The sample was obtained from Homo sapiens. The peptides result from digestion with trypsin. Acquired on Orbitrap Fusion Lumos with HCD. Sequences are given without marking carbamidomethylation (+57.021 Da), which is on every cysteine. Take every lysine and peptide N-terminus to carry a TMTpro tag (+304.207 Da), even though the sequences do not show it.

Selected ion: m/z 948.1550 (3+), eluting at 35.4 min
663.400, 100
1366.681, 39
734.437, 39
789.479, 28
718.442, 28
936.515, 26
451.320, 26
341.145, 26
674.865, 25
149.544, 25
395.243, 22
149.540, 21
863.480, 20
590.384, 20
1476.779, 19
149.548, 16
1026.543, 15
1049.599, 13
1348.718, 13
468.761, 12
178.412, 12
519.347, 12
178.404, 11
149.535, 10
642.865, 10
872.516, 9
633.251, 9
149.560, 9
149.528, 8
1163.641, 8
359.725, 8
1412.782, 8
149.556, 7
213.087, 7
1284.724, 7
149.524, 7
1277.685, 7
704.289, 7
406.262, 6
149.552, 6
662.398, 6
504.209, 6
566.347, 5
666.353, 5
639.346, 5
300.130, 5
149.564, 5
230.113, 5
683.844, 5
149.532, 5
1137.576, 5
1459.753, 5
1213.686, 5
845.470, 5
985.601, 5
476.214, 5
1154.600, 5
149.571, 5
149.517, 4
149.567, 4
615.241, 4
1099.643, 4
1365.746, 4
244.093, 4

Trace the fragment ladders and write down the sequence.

The precursor ion (m/z 948.1550, charge 3+) has a neutral mass of 2841.443 Da.

The y-ion series, read from the C-terminus, with a start of 19.018 (water plus a proton):
y1 451.320: +432.302 = K(+304.21)
y2 566.347: +115.027 = D
y3 663.400: +97.053 = P
y4 734.437: +71.037 = A
y5 863.480: +129.043 = E
y6 1026.543: +163.063 = Y
y7 1154.600: +128.057 = Q
y9 1366.681: +212.081 = a gap that could be D + P
Last y ion to whole peptide (MH+): 1475.77 = unidentified residues

b series, N-terminal residue first, counted from a proton (1.007):
b1 406.262: +405.255 = T with the terminal +304.21
b2 519.347: +113.085 = L/I
b3 590.384: +71.037 = A
b4 718.442: +128.058 = Q
b5 789.479: +71.037 = A
b6 936.515: +147.036 = M(+15.99)
b7 1049.599: +113.084 = L/I
b8 1163.641: +114.042 = N
b9 1277.685: +114.044 = N
b10 1348.718: +71.033 = A
b11 1476.779: +128.061 = Q

Result: TLAQAM[Oxidation]LNNAQ[212.081]QYEAPDK, incomplete where a mass is shown. L is written for L/I.

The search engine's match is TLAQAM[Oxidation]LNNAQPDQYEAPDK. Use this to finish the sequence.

PD weighs 212.080, for the gap of 212.081.
Total: 2841.446 Da calculated, 2841.443 Da from the precursor.

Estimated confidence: 0.99
Peak assignments: {"internal-PD": 213.09, "internal-DQ": 244.09, "internal-NNA": 300.13, "internal-QPD": 341.15, "b1": 406.26, "y1": 451.32, "internal-PDQY": 504.21, "b2": 519.35, "y2": 566.35, "b3": 590.38, "internal-PDQYE": 633.25, "y3": 663.40, "y9(2+)": 683.84, "internal-PDQYEA": 704.29, "b4": 718.44, "y4": 734.44, "b5": 789.48, "y5-H2O": 845.47, "y5": 863.48, "b6-CH4SO": 872.52, "b6": 936.52, "b7-CH4SO": 985.60, "y6": 1026.54, "b7": 1049.60, "b8-CH4SO": 1099.64, "y7-NH3": 1137.58, "y7": 1154.60, "b8": 1163.64, "b9-CH4SO": 1213.69, "b9": 1277.69, "b10-CH4SO": 1284.72, "b10": 1348.72, "y9": 1366.68, "b11-CH4SO": 1412.78, "b11-NH3": 1459.75, "b11": 1476.78}